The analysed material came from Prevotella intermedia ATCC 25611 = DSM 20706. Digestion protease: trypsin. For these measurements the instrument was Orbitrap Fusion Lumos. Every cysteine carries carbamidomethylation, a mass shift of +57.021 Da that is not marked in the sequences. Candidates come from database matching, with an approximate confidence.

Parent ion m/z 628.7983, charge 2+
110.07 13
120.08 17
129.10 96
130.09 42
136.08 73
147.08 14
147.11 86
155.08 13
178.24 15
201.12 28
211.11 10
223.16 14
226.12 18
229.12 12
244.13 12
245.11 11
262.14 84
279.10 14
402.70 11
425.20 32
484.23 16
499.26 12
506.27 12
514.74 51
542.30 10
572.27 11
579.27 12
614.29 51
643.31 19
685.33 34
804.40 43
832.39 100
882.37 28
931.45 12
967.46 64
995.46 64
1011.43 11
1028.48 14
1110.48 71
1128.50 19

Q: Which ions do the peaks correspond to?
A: F immonium at 120.08, y(1)-18 at 129.10, y(1)-17 at 130.09, Y immonium at 136.08, y(1) at 147.11, a(2) at 201.12, b(2)-18 at 211.11, b(2) at 229.12, y(2)-18 at 244.13, y(2)-17 at 245.11, y(2) at 262.14, YD internal at 279.10, y(3) at 425.20, b(4) at 499.26, y(8)^2 at 514.74, y(4) at 572.27, y(9)^2 at 579.27, b(5) at 614.29, y(5) at 643.31, b(6) at 685.33, a(7) at 804.40, b(7) at 832.39, a(8) at 967.46, b(8) at 995.46, y(8) at 1028.48, b(9) at 1110.48

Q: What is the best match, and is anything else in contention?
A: VENRDAFYDK
Probability: 99%

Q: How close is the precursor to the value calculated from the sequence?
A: We calculate m/z 628.7989, so the error is -1.0 ppm.